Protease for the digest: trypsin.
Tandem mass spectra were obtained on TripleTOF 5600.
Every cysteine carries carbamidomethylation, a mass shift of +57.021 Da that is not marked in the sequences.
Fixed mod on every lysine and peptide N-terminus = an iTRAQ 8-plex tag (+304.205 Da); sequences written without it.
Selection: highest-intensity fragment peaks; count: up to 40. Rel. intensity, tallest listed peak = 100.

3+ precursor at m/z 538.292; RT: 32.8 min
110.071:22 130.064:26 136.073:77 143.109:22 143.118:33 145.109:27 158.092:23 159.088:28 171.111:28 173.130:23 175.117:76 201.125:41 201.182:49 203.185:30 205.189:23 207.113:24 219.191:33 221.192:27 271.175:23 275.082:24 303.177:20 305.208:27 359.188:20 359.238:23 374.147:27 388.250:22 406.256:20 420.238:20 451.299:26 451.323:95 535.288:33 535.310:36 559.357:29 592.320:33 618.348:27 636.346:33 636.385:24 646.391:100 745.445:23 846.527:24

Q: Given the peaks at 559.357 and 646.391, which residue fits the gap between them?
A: The residue mass of serine (S) is 87.032, which matches the gap of 87.034.

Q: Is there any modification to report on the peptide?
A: No.

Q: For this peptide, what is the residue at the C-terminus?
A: Arginine, written R.

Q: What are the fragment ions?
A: y(1)-NH3 = 158.092 | y(1) = 175.117 | y(2)-NH3 = 271.175 | internal-SSLA = 359.188 | y(3) = 359.238 | b(1) = 406.256 | b(2) = 535.310 | y(5) = 559.357 | b(3)-H2O = 618.348 | b(3) = 636.346 | y(6) = 646.391 | y(7) = 745.445

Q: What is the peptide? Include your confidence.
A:
#1 TETMTVSSLAIR, 99%

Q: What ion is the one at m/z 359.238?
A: The ion observed at m/z 359.238 is y(3). It represents the last 3 residues (AIR), charge 1+.

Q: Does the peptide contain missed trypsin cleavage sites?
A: No.

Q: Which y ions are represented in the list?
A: y1, y3, y5, y6 and y7.

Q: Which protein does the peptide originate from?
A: FERM domain-containing protein (EPB41L1, A0ABI7ZQX0), residues 1428 to 1439.